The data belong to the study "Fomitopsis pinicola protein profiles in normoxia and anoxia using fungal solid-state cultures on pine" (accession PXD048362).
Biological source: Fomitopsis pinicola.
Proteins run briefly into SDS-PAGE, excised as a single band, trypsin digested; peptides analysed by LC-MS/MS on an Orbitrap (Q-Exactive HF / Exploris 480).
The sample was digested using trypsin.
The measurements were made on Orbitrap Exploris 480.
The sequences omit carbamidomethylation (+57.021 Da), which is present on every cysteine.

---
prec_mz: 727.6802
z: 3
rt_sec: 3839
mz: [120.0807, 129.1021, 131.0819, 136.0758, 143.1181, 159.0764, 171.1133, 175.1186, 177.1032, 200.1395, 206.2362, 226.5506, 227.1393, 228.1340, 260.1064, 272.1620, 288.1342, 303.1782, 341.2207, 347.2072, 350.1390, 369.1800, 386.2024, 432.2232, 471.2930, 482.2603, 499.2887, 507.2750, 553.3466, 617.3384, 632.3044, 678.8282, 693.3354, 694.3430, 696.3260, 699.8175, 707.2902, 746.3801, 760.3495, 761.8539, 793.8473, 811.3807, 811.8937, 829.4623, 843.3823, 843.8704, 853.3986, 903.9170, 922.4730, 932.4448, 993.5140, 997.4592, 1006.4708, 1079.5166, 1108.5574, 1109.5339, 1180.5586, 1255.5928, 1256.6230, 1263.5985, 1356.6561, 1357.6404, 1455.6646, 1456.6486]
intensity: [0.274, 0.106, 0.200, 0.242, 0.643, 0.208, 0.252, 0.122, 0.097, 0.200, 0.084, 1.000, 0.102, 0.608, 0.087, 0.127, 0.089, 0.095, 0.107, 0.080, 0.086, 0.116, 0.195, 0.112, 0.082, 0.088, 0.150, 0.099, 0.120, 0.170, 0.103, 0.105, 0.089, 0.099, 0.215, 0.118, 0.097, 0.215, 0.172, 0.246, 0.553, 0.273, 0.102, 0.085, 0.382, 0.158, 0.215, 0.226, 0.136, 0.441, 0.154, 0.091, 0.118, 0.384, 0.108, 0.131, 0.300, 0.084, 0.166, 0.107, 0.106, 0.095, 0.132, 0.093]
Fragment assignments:
175.1186: y1
507.2750: y4
693.3354: y6
922.4730: y8
993.5140: y9
1108.5574: y10
1255.5928: y11
1356.6561: y12
678.8282: y12++
760.3495: y13++
853.3986: y15++
903.9170: y16++
171.1133: b2
228.1340: b3
997.4592: y18-NH3++
143.1181: a2
200.1395: a3
120.0807: imm(F)
136.0758: imm(Y)
Best hit: AVGFTGEYTFDATKADGQFR
Probability: 0.99
Other possibilities: none close
Precursor mass error: +0.6 ppm
Intensity explained: 33%
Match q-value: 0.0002
Precursor neutral mass: 2180.019 Da
Order taken from the database: A1-V2, G6-E7, T13-K14, A15-D16, G17-F19